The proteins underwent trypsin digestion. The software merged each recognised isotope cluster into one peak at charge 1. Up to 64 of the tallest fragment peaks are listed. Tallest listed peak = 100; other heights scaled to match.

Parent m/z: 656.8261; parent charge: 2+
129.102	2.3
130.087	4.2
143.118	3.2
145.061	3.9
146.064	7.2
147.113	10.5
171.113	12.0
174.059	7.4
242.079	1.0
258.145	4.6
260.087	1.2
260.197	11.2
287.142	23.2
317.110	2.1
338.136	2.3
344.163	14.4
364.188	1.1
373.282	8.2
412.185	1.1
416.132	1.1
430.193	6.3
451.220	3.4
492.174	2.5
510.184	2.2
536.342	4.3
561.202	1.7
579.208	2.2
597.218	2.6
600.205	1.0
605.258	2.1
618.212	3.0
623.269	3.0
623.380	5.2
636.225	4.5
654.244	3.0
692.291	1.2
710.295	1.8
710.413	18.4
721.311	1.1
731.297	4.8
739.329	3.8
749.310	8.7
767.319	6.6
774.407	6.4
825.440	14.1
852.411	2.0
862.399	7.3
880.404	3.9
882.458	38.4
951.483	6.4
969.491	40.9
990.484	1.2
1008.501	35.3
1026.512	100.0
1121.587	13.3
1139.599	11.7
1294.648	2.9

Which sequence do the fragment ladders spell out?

Precursor m/z 656.8261 at 2+ works out to 1311.638 Da neutral mass.

From the C-terminus, the y series, with water plus one proton (19.018) as its origin:
y1 147.113: +128.095 = K
y2 260.197: +113.084 = L/I
y3 373.282: +113.085 = L/I
y4 536.342: +163.060 = Y
y5 623.380: +87.038 = S
y6 710.413: +87.033 = S
y7 825.440: +115.027 = D
y8 882.458: +57.018 = G
y9 969.491: +87.033 = S
y10 1026.512: +57.021 = G
y11 1139.599: +113.087 = L/I
Delta (MH+ - last y): 173.05 = M with the terminal +42.01

b fragments, read from the N-terminus, starting with one proton (1.007):
b1 174.059: +173.052 = M with the terminal +42.01
b2 287.142: +113.083 = L/I
b3 344.163: +57.021 = G

The match is (ac)-MLGSGDSSYIIK (calculated mass 1311.638 Da). The ladders do not distinguish L from I.

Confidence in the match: very high, 99%
Fragment matches: 147.113 y1, 260.197 y2, 373.282 y3, 536.342 y4, 623.380 y5, 710.413 y6, 825.440 y7, 882.458 y8, 969.491 y9, 1026.512 y10, 1139.599 y11, 174.059 b1, 287.142 b2, 344.163 b3, 129.102 y1-H2O, 130.087 y1-NH3, 951.483 y9-H2O, 1008.501 y10-H2O, 1121.587 y11-H2O, 146.064 a1, 143.118 int(LG-CO), 145.061 int(GS), 171.113 int(LG), 242.079 int(SGD-H2O), 258.145 int(LGS), 260.087 int(SGD), 317.110 int(GSGD), 338.136 int(SSY), 364.188 int(SYI), 451.220 int(SSYI)